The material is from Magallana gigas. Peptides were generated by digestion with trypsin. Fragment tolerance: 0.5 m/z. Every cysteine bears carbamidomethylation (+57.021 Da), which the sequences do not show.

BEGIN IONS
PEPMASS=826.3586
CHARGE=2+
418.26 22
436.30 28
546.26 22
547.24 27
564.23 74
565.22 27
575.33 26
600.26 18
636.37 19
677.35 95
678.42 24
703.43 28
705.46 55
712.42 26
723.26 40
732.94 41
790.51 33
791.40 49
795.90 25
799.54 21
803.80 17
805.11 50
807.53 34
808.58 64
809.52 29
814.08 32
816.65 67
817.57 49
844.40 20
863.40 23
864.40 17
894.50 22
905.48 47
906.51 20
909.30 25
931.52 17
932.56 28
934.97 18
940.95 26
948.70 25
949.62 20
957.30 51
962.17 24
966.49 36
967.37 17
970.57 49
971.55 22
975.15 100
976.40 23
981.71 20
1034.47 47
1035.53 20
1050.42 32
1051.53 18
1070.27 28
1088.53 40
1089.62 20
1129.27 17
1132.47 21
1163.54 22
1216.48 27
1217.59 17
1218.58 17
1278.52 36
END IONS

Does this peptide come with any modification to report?
No reportable modification.

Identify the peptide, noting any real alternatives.
ELMDEEDILQECK [fairly confident, 90%]

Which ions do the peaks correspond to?
- y3, 436.30
- y4, 564.23
- y5, 677.35
- y6, 790.51
- y7, 905.48
- y8, 1034.47
- y9, 1163.54
- y10, 1278.52
- y11++, 705.46
- b9, 1088.53
- b10, 1216.48
- y4-H2O, 546.26
- y4-NH3, 547.24
- b5-H2O, 600.26
- b7-H2O, 844.40
- y4 13C, 565.22
- y5 13C, 678.42
- y7 13C, 906.51
- y8 13C, 1035.53
- b9 13C, 1089.62
- b10 13C, 1217.59

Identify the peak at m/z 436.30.
The ion observed at m/z 436.30 is y3. It represents the last 3 residues (ECK), charge 1+.

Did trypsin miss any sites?
None present.

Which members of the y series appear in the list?
y3, y4, y5, y6, y7, y8, y9, y10 and y11.

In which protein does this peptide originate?
Serine/threonine-protein phosphatase 6 regulatory subunit 3 (A0A8W8J921), residues 26 to 38 (other genes whose proteins hold it: 2).